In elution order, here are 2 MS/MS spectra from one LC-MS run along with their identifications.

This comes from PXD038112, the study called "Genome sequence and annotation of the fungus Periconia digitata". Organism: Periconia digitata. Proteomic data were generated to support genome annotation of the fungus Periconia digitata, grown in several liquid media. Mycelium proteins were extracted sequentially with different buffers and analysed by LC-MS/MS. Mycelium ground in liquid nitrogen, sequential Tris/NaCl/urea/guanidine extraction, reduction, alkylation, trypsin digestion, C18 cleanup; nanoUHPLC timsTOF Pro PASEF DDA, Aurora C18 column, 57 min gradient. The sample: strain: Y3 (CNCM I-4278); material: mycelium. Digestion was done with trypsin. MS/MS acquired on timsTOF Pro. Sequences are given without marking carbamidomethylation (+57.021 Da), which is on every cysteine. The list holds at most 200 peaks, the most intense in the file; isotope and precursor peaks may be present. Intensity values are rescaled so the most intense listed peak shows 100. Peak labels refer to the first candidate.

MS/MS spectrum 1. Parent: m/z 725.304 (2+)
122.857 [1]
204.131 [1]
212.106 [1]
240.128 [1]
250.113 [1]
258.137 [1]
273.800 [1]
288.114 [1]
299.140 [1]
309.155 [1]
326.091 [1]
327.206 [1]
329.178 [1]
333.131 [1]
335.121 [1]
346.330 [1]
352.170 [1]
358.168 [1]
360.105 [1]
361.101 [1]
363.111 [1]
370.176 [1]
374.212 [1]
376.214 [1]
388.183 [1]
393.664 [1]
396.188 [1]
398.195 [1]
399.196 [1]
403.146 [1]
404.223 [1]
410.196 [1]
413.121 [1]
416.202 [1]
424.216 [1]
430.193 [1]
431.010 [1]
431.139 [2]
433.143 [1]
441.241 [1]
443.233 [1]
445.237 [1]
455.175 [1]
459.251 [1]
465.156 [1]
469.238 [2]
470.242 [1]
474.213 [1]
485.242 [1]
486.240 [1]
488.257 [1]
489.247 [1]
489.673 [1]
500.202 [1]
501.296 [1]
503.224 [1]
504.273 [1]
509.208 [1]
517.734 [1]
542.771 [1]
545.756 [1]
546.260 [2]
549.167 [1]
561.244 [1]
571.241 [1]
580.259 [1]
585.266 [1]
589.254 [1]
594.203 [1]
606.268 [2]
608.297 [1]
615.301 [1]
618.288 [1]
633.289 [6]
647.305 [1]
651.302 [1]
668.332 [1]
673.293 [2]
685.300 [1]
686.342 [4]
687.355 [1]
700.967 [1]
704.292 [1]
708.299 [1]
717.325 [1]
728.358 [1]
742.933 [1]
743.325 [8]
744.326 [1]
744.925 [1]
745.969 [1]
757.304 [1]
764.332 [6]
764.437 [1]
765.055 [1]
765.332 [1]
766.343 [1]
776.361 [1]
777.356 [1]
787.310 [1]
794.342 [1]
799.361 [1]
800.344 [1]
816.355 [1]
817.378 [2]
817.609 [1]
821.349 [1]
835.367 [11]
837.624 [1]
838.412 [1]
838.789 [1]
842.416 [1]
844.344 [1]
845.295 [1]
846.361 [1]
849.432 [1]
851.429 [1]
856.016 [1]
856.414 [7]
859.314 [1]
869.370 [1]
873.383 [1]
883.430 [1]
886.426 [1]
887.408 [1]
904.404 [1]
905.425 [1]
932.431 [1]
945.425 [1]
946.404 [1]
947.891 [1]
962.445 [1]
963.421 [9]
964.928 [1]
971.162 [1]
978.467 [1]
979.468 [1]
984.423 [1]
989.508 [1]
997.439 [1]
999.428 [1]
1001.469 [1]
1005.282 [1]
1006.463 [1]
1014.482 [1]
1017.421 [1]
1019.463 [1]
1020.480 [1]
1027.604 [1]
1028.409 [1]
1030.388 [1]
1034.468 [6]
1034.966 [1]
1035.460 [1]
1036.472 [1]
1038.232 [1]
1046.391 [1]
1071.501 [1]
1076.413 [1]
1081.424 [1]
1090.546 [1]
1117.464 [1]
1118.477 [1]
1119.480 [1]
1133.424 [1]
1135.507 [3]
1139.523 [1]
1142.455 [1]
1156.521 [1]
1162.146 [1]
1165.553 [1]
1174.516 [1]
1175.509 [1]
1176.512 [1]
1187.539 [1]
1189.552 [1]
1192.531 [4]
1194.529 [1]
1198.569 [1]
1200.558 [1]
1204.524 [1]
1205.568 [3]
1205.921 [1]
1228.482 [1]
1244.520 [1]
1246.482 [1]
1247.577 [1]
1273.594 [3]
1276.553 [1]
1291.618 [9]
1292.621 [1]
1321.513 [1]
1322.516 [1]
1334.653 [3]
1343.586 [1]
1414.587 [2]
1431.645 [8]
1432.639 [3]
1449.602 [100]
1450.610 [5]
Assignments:
* 204.131 = y(2)+
* 360.105 = b(3)+
* 403.146 = a(4)+
* 413.121 = b(4)-H2O+
* 431.139 = b(4)+
* 545.756 = y(10)++
* 589.254 = y(6)-NH3+
* 594.203 = b(5)+
* 606.268 = y(6)+
* 743.325 = y(7)+
* 744.326 = y(7)+ M+1
* 838.412 = y(8)-H2O+
* 844.344 = b(7)+
* 856.414 = y(8)+
* 1001.469 = y(9)-H2O+
* 1019.463 = y(9)+
* 1028.409 = b(9)-H2O+
* 1046.391 = b(9)+
* 1187.539 = y(11)-H2O+
* 1228.482 = b(11)-H2O+
* 1246.482 = b(11)+
* 1449.602 = prec+
* 1450.610 = prec+ M+1
Best hit: DEDAYIHSDAEGK
Confidence: 0.90
Formula: C60H88N16O26
Theoretical neutral mass: 1448.6056 Da
Observed mass: 1448.593 Da
Probably co-isolated: SAVGTAQAMSGDQAR (2+), giving y(3)+ 374.212, y(5)+ 546.260, y(6)+ 633.289, b(8)+ 686.342, y(7)+ 764.332, b(9)+ 817.378, y(8)+ 835.367, y(9)+ 963.421, y(10)+ 1034.468, y(11)+ 1135.507, y(12)+ 1192.531, b(13)+ 1204.524

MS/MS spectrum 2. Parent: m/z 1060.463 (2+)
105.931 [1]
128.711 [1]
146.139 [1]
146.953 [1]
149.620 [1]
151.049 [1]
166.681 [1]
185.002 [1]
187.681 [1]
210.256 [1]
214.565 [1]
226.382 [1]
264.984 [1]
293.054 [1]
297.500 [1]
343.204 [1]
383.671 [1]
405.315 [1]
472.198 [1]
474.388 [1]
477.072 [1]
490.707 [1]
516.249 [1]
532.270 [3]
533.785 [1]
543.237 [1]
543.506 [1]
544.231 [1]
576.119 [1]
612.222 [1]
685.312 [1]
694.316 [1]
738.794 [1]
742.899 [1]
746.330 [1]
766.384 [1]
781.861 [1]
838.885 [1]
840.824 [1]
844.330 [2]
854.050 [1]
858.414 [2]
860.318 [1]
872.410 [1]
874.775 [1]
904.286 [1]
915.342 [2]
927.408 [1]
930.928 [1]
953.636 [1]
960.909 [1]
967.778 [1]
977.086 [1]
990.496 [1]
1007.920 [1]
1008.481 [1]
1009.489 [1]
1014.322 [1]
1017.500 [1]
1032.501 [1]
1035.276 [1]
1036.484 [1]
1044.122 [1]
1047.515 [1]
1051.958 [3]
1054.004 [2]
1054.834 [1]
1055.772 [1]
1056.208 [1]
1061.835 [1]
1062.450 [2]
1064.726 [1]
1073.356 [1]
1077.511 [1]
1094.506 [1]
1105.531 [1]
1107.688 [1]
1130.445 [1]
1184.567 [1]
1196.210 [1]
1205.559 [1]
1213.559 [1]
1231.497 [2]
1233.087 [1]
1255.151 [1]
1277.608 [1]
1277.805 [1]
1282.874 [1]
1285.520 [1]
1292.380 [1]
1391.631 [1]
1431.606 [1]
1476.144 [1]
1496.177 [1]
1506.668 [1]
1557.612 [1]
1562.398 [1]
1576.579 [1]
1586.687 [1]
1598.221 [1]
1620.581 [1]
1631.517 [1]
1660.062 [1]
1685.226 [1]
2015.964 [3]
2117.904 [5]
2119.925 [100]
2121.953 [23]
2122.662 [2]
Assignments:
* 532.270 = y(5)+
* 543.237 = b(6)+
* 838.885 = y(17)++
* 844.330 = b(9)+
* 872.410 = y(9)-NH3+
* 960.909 = y(19)++
* 990.496 = y(10)+
* 1051.958 = prec-NH3++
* 1077.511 = y(11)+
* 1130.445 = b(12)+
* 1205.559 = y(12)+
* 1231.497 = b(13)+
* 1285.520 = b(14)-NH3+
* 1391.631 = y(14)+
* 1506.668 = y(15)+
* 2119.925 = prec+
Best hit: GAAEDVADDAQSTAQSAGDNVK
Confidence: 0.90
Formula: C83H134N26O39
Theoretical neutral mass: 2118.9301 Da
Observed mass: 2118.911 Da